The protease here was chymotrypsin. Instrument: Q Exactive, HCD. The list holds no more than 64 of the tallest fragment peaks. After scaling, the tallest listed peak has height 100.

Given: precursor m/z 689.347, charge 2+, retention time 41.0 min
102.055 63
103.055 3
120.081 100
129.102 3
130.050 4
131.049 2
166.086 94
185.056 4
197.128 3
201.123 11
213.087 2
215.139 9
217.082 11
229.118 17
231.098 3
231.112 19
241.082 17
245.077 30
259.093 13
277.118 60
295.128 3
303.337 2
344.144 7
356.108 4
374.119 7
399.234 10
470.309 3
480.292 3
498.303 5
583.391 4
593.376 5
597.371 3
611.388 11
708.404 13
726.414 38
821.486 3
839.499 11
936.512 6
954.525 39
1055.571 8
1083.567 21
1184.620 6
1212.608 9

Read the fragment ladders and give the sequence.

Charge 2+ and m/z 689.347 put the neutral mass of the precursor at 1376.679 Da.

b ions, from the N-terminus, starting at a proton (1.007):
b ion 399.234: +398.227 = a gap, left open
b ion 498.303: +99.069 = V
b ion 611.388: +113.085 = L/I
b ion 726.414: +115.026 = D
b ion 839.499: +113.085 = L/I
b ion 954.525: +115.026 = D
b ion 1083.567: +129.042 = E
b ion 1212.608: +129.041 = E
Going from the last b ion to the whole peptide (MH+ minus water): 147.07 = F

Result: (398.227 Da)VLDLDEEF, incomplete where a mass is shown. Mass does not tell L from I, so L stands for either.

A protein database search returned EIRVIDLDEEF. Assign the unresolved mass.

398.227: EIR, 398.228 by calculation
Calculated mass 1376.682 Da; observed 1376.679 Da.

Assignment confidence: very high
Assigned peaks: y1 = 166.086, y2 = 295.128, b3 = 399.234, b4 = 498.303, b5 = 611.388, b6 = 726.414, b7 = 839.499, b8 = 954.525, b9 = 1083.567, b10 = 1212.608, y2-H2O = 277.118, b4-H2O = 480.292, b5-H2O = 593.376, b6-H2O = 708.404, b7-H2O = 821.486, b8-H2O = 936.512, a1 = 102.055, a2 = 215.139, a4 = 470.309, a5 = 583.391, a9 = 1055.571, a10 = 1184.620, internal-ID-CO = 201.123, internal-DE-CO = 217.082, internal-ID = 229.118, internal-EE-CO = 231.098, internal-EE-H2O = 241.082, internal-DE = 245.077, internal-EE = 259.093, internal-DLD = 344.144, internal-DEE-H2O = 356.108, internal-DEE = 374.119, imm F = 120.081